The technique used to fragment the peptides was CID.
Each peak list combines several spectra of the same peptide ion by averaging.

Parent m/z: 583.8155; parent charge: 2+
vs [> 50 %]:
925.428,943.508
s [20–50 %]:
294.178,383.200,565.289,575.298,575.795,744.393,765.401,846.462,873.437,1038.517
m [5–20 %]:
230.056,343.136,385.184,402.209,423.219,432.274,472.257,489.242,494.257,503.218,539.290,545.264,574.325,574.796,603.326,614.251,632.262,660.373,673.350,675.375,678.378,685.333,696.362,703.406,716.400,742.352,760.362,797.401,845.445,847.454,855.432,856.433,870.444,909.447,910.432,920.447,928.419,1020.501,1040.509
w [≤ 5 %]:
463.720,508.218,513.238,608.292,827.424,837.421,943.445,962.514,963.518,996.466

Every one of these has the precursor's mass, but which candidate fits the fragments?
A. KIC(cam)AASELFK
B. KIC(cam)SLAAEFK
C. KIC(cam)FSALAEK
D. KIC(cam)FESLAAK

Candidate B: KIC(cam)SLAAEFK.

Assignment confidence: near certain, 99%
Identified fragments:
* 294.178 = y2
* 383.200 = y7++
* 385.184 = b3-NH3
* 402.209 = b3
* 423.219 = y3
* 489.242 = b4
* 494.257 = y4
* 565.289 = y5
* 574.796 = p-H2O++
* 575.298 = p-NH3++
* 575.795 = p-NH3++ isotope
* 660.373 = y6-H2O
* 673.350 = b6
* 678.378 = y6
* 716.400 = a7
* 744.393 = b7
* 765.401 = y7
* 845.445 = a8
* 855.432 = b8-H2O
* 856.433 = b8-H2O isotope
* 873.437 = b8
* 925.428 = y8
* 1020.501 = b9
* 1038.517 = y9